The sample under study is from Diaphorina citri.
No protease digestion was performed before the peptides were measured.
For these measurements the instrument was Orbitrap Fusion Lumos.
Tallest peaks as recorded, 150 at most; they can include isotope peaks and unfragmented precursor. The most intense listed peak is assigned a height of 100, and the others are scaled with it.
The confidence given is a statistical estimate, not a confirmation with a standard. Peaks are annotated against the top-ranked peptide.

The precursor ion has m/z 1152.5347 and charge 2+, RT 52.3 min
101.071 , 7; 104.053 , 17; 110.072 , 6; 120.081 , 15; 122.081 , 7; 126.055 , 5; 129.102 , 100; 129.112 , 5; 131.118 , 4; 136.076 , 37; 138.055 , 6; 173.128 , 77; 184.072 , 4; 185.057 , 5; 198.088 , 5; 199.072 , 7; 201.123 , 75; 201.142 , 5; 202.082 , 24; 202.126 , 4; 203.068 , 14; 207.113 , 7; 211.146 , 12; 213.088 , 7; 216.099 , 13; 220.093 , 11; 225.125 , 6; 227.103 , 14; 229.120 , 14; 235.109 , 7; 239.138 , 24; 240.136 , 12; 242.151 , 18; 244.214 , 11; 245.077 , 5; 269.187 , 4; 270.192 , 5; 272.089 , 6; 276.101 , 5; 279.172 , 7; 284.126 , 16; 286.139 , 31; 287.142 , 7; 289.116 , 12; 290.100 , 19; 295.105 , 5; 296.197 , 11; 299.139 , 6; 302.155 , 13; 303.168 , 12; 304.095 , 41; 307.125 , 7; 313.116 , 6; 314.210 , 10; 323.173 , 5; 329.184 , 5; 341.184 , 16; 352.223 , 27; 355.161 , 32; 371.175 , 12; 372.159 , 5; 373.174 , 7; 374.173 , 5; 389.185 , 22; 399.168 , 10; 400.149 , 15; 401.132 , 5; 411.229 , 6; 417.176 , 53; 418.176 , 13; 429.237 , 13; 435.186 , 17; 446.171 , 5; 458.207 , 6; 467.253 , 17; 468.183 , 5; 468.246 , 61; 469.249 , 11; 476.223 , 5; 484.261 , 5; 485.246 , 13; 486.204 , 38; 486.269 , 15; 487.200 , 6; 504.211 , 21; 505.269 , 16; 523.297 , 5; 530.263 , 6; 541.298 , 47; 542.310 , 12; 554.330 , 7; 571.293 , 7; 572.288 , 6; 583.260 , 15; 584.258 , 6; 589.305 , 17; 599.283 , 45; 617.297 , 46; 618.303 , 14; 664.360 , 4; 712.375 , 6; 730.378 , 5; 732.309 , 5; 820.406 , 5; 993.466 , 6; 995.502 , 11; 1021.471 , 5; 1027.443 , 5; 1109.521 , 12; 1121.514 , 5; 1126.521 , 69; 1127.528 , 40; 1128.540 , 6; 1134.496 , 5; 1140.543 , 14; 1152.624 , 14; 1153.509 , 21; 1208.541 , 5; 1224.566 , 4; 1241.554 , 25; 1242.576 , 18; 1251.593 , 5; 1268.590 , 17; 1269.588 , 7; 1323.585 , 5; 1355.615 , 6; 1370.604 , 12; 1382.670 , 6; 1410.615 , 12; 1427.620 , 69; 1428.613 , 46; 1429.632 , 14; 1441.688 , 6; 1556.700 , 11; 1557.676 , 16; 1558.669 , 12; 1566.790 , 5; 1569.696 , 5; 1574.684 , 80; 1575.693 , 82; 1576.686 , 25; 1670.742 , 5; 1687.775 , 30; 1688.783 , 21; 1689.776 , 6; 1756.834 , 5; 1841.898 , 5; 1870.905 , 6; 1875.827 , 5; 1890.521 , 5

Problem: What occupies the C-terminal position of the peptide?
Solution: Serine, symbol S.

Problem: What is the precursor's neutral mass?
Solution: 2303.055 Da. Working: subtract the proton mass 1.00728 from the m/z, then multiply by 2.

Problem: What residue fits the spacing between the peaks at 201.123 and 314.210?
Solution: Difference 113.087, in line with leucine or isoleucine (L/I) (residue mass 113.084).

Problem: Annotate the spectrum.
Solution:
220.093  y2 +NS
307.125  y3 +S
435.186  y4 +Q
995.502  y8
1126.521  y9 +M
1241.554  y10 +D
1370.604  y11 +E
1427.620  y12 +G
1574.684  y13 +F
1687.775  y14 +I
1875.827  y16 +GM
201.123  b2 +SL
314.210  b3 +L
429.237  b4 +D
617.297  b6 +GM
730.378  b7 +I
1756.834  b15
202.082  y2-H2O
203.068  y2-NH3
289.116  y3-H2O
290.100  y3-NH3
417.176  y4-H2O
530.263  y5-H2O
1109.521  y9-NH3
1410.615  y12-NH3
1556.700  y13-H2O
1557.676  y13-NH3
1670.742  y14-NH3
296.197  b3-H2O
411.229  b4-H2O
468.246  b5-H2O
599.283  b6-H2O
712.375  b7-H2O
173.128  a2
589.305  a6
198.088  QS-H2O internal
216.099  QS internal
229.120  LD internal
242.151  LQ internal
245.077  ED internal
286.139  LDG internal
302.155  GMI internal
304.095  DGM internal
329.184  LQS internal
101.071  imm Q
104.053  imm M
120.081  imm F
136.076  imm Y
202.126  b2 13C
287.142  LDG internal 13C
418.176  y4-H2O 13C
469.249  b5-H2O 13C
618.303  b6 13C
1127.528  y9 13C
1128.540  y9 13C2
1428.613  y12 13C
1558.669  y13-NH3 13C
1575.693  y13 13C
1576.686  y13 13C2
1688.783  y14 13C
1689.776  y14 13C2

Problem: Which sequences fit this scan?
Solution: SLLDGMIFGEDMRQYLQSNS
Match probability: 99%

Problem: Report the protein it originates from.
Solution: Uncharacterized protein LOC103508462 isoform X1 (LOC103508462, A0A3Q0IWU5), residues 109 to 128 (shared; other genes: 1).

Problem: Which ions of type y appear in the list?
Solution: y2, y3, y4, y8, y9, y10, y11, y12, y13, y14 and y16.